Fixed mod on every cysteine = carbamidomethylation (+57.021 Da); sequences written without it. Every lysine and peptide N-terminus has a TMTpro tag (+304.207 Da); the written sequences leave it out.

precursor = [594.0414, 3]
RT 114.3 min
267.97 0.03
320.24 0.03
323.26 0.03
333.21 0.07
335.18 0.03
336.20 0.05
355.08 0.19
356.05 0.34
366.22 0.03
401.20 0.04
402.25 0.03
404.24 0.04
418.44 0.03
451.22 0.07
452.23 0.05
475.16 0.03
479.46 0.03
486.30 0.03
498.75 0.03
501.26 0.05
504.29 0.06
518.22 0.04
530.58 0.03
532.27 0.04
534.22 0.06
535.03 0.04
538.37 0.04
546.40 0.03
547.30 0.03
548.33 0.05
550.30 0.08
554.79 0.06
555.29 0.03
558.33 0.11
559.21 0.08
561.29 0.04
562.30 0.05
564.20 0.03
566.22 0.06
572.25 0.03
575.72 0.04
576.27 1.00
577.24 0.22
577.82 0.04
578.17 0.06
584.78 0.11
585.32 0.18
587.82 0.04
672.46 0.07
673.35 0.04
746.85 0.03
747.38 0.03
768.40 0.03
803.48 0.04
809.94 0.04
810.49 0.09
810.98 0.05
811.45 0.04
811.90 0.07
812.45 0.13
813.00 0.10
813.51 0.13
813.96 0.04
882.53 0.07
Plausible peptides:
  IRPNLPIPSTVLR [good]
Modifications: only the fixed ones; Formula: C75[13C]7H143N21[15N]2O20; Theoretical neutral mass: 1779.1055 Da; Intensity explained: 6%; Protein match: Zinc finger protein 318 (ZNF318, Q5VUA4); Position in protein: 1348-1360; Organism: Homo sapiens; Observed mass: 1779.102 Da; Residues whose order the peaks leave open: R2-L5, P6-I7, P8-R13
Fragment matches: b1+ (418.44), y5-NH3+ (558.33), y6+ (672.46), y6+ isotope (673.35), y8+ (882.53)

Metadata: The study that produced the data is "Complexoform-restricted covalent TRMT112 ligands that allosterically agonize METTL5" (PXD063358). The sample under study is from Homo sapiens. Sample conditions: strain: Ramos; material: cells; extract: streptavidin enrichment of probe-labelled proteins (protein-directed ABPP); method: TMT multiplex, MS3, Orbitrap; multiplexed conditions: DMSO or competitors FWG-1A, FWG-1B, FWG-2A, FWG-2B (50 µM, 3 h) followed by alkyne probes FWG-3A, FWG-3B, FWG-4A, FWG-4B (10 µM, 1 h); fraction: 03. Digested with trypsin. Frag. method: CID. Low-resolution MS/MS; allow 0.5 m/z on fragment masses.